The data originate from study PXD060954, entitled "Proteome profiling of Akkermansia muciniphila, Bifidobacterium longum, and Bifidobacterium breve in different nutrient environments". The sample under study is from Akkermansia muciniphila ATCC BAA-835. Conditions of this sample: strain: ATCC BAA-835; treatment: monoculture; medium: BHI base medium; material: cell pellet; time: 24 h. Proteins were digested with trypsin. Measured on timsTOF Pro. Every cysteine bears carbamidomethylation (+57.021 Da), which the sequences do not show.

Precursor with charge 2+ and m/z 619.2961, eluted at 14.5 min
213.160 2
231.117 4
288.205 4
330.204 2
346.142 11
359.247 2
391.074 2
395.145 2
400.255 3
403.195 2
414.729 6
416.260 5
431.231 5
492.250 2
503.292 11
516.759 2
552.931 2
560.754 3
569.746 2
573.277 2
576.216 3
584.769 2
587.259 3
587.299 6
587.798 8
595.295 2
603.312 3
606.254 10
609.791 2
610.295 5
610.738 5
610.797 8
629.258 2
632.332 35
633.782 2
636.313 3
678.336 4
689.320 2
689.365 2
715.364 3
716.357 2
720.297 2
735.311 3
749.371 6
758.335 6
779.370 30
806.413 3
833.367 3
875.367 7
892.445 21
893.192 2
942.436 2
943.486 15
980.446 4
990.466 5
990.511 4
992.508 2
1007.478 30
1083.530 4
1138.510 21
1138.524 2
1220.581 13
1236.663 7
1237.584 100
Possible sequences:
- VMDLM(ox)ESGALR | 0.99
Formula: C50H88N14O18S2
Theoretical neutral mass: 1236.5842 Da
Precursor error: -5.3 ppm
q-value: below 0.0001
Protein's organism: Akkermansia muciniphila
Order not fixed by the main ion series: L10-R11
Annotation: y2 = 288.205 | y3 = 359.247 | y4 = 416.260 | y5 = 503.292 | y6 = 632.332 | y7 = 779.370 | y8 = 892.445 | y9 = 1007.478 | y10 = 1138.524 | b2 = 231.117 | b3 = 346.142 | b5 = 606.254 | b6 = 735.311 | y9-CH4SO = 943.486 | y9-NH3 = 990.466 | y10-H2O++ = 560.754 | b7-CH4SO = 758.335 | parent-CH4SO++ = 587.299 | parent-H2O++ = 610.295 | parent-NH3++ = 610.797 | parent = 1237.584 | parent-CH4SO++ M+1 = 587.798